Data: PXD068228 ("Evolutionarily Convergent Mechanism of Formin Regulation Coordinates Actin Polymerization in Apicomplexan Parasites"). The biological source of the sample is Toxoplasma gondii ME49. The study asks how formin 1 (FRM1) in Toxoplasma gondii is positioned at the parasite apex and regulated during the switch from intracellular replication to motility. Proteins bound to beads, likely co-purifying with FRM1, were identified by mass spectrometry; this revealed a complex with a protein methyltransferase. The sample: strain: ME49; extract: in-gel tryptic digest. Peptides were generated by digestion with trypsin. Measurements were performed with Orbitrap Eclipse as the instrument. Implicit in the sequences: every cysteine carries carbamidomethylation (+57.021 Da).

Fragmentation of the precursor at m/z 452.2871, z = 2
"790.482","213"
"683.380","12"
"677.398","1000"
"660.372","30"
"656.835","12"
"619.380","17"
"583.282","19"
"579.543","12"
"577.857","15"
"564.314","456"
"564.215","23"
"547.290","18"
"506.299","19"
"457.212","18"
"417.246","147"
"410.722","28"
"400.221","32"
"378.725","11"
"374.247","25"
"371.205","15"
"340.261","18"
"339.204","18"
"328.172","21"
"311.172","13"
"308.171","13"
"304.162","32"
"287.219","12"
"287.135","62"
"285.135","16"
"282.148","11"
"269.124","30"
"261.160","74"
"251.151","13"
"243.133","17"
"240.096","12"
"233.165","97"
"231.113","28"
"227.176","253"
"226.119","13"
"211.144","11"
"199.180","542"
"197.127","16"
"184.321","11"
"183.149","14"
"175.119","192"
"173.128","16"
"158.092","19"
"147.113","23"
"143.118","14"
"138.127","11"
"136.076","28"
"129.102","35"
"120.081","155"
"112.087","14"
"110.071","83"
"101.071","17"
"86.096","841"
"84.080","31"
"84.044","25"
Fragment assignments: imm E-H2O 84.044, imm L/I 86.096, imm R-NH3 112.087, imm F 120.081, y1-NH3+ 158.092, y1+ 175.119, a2+ 199.180, b2+ 227.176, int. LF-CO 233.165, int. IE 243.133, int. LF 261.160, y2-NH3+ 287.135, y2+ 304.162, y5++ 339.204, b3+ 340.261, int. LLF 374.247, y3-NH3+ 400.221, y3+ 417.246, y4-NH3+ 547.290, y4+ 564.314, y5-NH3+ 660.372, y5+ 677.398, y6+ 790.482
Candidates, best first:
- LLLFIER, 0.99
Modifications: none; Chemical formula: C44H74N10O10; Precursor error: +0.8 ppm; Share of listed intensity explained: 86%; Cleavages seen: 6 of 6; Source protein: Uncharacterized protein (TGME49_226660, S8F0Z2); Residues: 2633-2639; Taxon: Toxoplasma gondii; Observed mass: 902.560 Da; Stretches of unproven order: none